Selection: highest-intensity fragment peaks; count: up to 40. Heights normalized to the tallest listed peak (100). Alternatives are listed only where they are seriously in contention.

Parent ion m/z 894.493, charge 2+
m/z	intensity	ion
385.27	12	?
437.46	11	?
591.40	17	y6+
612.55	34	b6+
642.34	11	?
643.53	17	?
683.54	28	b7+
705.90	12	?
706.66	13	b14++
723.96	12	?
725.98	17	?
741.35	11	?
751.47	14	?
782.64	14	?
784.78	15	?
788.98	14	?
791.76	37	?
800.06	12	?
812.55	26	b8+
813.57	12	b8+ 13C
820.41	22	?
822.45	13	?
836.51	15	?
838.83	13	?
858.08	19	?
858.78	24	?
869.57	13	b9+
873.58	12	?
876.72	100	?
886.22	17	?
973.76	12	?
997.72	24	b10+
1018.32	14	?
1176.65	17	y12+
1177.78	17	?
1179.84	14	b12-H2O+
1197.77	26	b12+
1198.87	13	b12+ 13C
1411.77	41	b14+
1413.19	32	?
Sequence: KAVVTLAEGQSIDVSTGL (confidence 0.90)
PTMs: none; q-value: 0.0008; Observed mass: 1786.971 Da; Stretches of unproven order: K1-L6, S11-I12, D13-V14, S15-L18

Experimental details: Enzymatic digestion was performed using trypsin. Mass spectrometer: LTQ Orbitrap Elite. Fragment masses are of low resolution, good to about 0.5 m/z.